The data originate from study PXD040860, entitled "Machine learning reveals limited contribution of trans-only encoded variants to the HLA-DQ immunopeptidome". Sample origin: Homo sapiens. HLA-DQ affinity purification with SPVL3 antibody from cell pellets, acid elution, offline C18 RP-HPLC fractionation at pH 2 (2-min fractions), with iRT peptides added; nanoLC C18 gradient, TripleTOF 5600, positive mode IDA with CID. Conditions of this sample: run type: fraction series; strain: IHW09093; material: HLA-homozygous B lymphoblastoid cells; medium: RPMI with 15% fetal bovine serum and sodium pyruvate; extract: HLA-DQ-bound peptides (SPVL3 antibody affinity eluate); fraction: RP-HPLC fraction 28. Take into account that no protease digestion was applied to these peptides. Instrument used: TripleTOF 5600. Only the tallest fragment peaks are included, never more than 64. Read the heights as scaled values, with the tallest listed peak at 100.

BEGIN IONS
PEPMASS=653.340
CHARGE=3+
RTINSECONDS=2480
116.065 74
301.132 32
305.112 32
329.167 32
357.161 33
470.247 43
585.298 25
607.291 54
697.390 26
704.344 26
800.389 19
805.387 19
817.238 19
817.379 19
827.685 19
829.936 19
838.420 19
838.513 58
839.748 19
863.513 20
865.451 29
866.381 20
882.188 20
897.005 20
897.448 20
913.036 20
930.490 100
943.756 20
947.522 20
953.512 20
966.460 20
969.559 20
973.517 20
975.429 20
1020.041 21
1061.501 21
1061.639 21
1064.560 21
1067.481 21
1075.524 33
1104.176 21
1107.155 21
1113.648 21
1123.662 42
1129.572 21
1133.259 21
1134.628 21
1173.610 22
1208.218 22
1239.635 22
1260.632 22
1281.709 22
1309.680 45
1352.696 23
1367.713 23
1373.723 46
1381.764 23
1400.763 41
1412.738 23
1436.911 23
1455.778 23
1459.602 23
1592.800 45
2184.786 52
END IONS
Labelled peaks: 357.161 is internal PMGA | 470.247 is internal PMGAL | 585.298 is y6 | 607.291 is b5 | 704.344 is b6 | 800.389 is b7-NH3 | 817.379 is b7 | 829.936 is b15²⁺ | 865.451 is b16²⁺ | 897.005 is y17-H2O²⁺ | 897.448 is y17-NH3²⁺ | 930.490 is b8 | 1061.501 is b9 | 1260.632 is b11 | 1373.723 is b12
Peptide candidates:
- M(+15.99)RMATPLLMQALPMGALP	tentative, 50%
- MRM(+15.99)ATPLLMQALPMGALP	tentative, 45%
Species: Homo sapiens
Measured neutral mass: 1956.998 Da